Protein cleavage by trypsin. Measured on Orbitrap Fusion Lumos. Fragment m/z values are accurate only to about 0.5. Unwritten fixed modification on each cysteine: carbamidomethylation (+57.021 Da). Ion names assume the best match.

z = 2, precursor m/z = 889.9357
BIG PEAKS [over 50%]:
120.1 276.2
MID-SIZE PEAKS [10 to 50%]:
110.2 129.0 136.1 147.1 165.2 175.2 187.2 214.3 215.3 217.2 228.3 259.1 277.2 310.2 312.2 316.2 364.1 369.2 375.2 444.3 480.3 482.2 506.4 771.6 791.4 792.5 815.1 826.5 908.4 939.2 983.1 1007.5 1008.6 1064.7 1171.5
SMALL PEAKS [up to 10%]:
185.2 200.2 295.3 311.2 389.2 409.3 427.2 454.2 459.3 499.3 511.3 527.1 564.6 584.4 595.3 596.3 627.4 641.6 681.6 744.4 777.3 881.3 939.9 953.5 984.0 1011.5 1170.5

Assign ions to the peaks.
147.1 is y1, 310.2 is y2, 409.3 is y3, 480.3 is y4, 595.3 is y5, 791.4 is y7, 1007.5 is y9, 1170.5 is y10, 276.2 is b2, 375.2 is b3, 129.0 is y1-H2O, 259.1 is b2-NH3, 444.3 is b4-H2O, 744.4 is a6, 136.1 is imm. Y

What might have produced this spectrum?
  FQVSFYSEPVDAVYK (0.99)